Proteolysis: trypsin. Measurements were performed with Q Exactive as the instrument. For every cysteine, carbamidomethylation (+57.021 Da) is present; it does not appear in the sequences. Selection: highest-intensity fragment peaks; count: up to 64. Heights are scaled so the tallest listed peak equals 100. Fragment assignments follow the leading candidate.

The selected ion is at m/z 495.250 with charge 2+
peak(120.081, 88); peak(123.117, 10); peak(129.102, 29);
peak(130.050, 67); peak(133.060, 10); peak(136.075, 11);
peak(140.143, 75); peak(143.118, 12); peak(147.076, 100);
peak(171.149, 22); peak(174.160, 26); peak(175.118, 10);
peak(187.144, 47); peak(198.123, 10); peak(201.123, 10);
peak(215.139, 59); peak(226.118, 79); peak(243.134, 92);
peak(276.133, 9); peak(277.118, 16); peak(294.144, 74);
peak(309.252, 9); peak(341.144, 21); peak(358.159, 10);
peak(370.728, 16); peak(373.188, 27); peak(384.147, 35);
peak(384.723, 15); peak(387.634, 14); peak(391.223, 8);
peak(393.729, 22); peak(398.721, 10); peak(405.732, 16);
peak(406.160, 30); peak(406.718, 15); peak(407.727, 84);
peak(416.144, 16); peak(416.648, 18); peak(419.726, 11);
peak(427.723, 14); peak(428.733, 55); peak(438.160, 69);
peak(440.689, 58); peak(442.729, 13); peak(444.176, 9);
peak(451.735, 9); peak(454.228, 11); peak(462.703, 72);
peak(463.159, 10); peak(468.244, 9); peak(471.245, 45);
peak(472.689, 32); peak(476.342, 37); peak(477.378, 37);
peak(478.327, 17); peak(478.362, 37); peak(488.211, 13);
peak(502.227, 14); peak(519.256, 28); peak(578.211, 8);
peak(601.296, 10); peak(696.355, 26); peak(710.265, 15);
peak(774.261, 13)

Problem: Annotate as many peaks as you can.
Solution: 147.076 y1, 294.144 y2, 519.256 y4, 243.134 b2, 471.245 b4, 696.355 b6, 130.050 y1-NH3, 276.133 y2-H2O, 277.118 y2-NH3, 502.227 y4-NH3, 215.139 a2, 341.144 internal DPQ, 358.159 internal EID, 373.188 internal PQF, 454.228 internal IDPQ, 488.211 internal DPQF, 120.081 F immonium

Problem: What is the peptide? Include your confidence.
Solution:
1. IEIDPQFQ [95%]

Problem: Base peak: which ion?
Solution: The annotation at m/z 147.076 is y1, which stands for the last residue (Q), charge 1+.

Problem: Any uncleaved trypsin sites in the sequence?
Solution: Missed sites: 0.

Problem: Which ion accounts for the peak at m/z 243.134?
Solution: The m/z 243.134 peak is b2, meaning the first 2 residues (IE), charge 1+.